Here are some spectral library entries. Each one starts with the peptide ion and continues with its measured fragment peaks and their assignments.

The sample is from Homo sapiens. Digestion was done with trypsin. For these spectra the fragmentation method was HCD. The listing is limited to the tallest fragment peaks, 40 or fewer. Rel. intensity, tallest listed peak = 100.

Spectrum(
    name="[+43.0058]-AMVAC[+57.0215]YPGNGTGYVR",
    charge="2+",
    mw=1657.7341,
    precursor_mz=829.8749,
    masses=[127.087, 129.102, 133.043, 136.076, 147.059, 175.119, 218.096, 232.075, 246.090, 248.085, 274.121, 274.187, 296.107, 331.143, 345.159, 373.154, 395.138, 416.196, 460.732, 477.153, 478.175, 494.272, 499.287, 534.242, 576.226, 577.238, 640.222, 652.342, 739.291, 823.406, 903.434, 920.458, 963.446, 1083.522, 1163.559, 1243.551, 1314.589, 1413.659, 1414.660, 1420.658],
    heights=[46, 6, 4, 3, 3, 7, 9, 4, 96, 3, 3, 3, 3, 7, 38, 4, 4, 12, 3, 3, 5, 4, 22, 3, 6, 6, 3, 6, 4, 7, 5, 100, 3, 27, 10, 24, 30, 14, 15, 3],
    annotation=["", "", "Imm-C(cam)", "Imm-Y", "", "y1", "a2", "internal AC[+57.0215]", "b2", "", "", "y2", "", "internal VAC[+57.0215]", "b3", "", "internal AC[+57.0215]Y", "b4", "y9^2", "", "internal C[+57.0215]YPG", "y4", "", "", "b5", "", "", "y6", "b6", "y8", "y9-NH3", "y9", "", "y10", "", "y11", "y12", "y13", "y13 isotope", ""]
)
Estimated confidence: 99%

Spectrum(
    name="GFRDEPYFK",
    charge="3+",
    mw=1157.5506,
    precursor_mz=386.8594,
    masses=[120.081, 129.103, 130.087, 136.076, 147.113, 175.120, 177.103, 201.123, 233.129, 261.125, 271.130, 272.136, 276.172, 277.653, 283.145, 287.149, 288.204, 289.139, 289.163, 294.182, 361.199, 369.188, 373.184, 401.179, 404.242, 408.193, 419.205, 436.230, 440.191, 457.245, 458.262, 472.232, 476.227, 477.739, 529.310, 554.300, 569.250, 577.274, 605.267, 665.333],
    heights=[100, 41, 25, 50, 39, 19, 40, 6, 17, 26, 8, 13, 11, 34, 19, 9, 7, 7, 8, 66, 11, 7, 9, 15, 7, 8, 13, 10, 6, 39, 10, 8, 32, 13, 8, 41, 6, 35, 38, 7],
    annotation=["Imm-F", "y1-H2O", "y1-NH3", "Imm-Y", "y1", "", "a2", "", "internal PY-CO", "internal PY", "", "internal RD", "y2-H2O", "y4^2", "", "", "", "", "", "y2", "b3", "", "", "internal RDE", "", "internal PYF", "internal FRD", "", "", "y3", "", "", "b4", "y7^2", "", "y4", "", "a5", "b5", "y5-H2O"]
)
Estimated confidence: 99%

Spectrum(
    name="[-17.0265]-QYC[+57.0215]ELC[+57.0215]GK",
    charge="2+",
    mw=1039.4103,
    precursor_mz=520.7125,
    masses=[102.055, 107.049, 110.072, 116.017, 129.102, 130.086, 133.043, 136.076, 144.011, 147.113, 186.124, 199.071, 202.086, 204.134, 247.108, 262.085, 273.053, 274.121, 275.102, 290.080, 292.129, 320.150, 344.124, 346.155, 347.137, 364.165, 365.654, 374.659, 383.665, 385.154, 403.164, 407.138, 435.133, 473.166, 477.249, 564.176, 588.281, 606.291, 749.299, 766.321],
    heights=[8, 4, 3, 7, 23, 7, 100, 29, 5, 15, 9, 33, 4, 62, 66, 7, 4, 6, 20, 40, 10, 8, 10, 6, 6, 85, 5, 15, 23, 5, 9, 5, 50, 8, 60, 13, 20, 51, 4, 24],
    annotation=["Imm-E", "", "", "", "y1-H2O", "y1-NH3", "Imm-C(cam)", "Imm-Y", "", "y1", "y2-H2O", "", "", "y2", "a2", "internal C[+57.0215]E-CO", "", "internal LC[+57.0215]", "b2", "internal C[+57.0215]E", "", "", "", "y3-H2O", "y3-NH3", "y3", "", "y6-H2O^2", "y6^2", "internal C[+57.0215]EL-H2O", "internal C[+57.0215]EL", "a3", "b3", "", "y4", "b4", "y5-H2O", "y5", "y6-NH3", "y6"]
)
Estimated confidence: 99%